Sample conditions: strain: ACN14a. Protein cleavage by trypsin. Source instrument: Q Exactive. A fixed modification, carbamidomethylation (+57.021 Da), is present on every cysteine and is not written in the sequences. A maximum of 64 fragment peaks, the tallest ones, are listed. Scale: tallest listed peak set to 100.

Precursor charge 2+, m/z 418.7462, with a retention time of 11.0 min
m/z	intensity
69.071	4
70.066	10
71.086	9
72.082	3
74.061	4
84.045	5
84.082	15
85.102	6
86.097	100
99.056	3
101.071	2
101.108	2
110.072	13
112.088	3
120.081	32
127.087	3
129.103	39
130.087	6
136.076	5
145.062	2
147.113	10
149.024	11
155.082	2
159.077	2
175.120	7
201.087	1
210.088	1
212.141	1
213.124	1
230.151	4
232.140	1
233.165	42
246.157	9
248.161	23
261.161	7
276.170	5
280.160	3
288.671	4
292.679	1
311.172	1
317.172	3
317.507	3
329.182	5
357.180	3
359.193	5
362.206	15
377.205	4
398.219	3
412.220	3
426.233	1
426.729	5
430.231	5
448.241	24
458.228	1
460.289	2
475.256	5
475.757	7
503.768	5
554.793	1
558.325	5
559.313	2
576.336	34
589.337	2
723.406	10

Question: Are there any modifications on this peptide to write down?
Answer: No modifications to list.

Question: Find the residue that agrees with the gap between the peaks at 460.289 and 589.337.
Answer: Peak-to-peak difference 129.048; matches glutamate (E), residue mass 129.043.

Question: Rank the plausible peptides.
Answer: IFKAETK
Match confidence: 99%

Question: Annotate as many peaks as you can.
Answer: 74.061 (immonium T), 84.045 (immonium E-H2O), 84.082 (immonium K-NH3), 86.097 (immonium L/I), 101.108 (immonium K), 120.081 (immonium F), 129.103 (y_1-H2O+), 130.087 (y_1-NH3+), 147.113 (y_1+), 201.087 (int AE), 230.151 (y_2-H2O+), 233.165 (a_2+), 248.161 (y_2+), 261.161 (b_2+), 276.170 (int FK), 280.160 (y_5-NH3++), 288.671 (y_5++), 311.172 (int KAE-H2O), 329.182 (int KAE), 359.193 (y_3-H2O+), 362.206 (y_6++), 377.205 (y_3+), 430.231 (y_4-H2O+), 448.241 (y_4+), 460.289 (b_4+), 558.325 (y_5-H2O+), 559.313 (y_5-NH3+), 576.336 (y_5+), 589.337 (b_5+), 723.406 (y_6+)

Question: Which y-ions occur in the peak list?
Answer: y1, y2, y3, y4, y5 and y6.

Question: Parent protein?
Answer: Sec-independent protein translocase protein TatA (tatA, Q0RLS7), residues 38 to 44.

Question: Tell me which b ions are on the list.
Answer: b2, b4 and b5.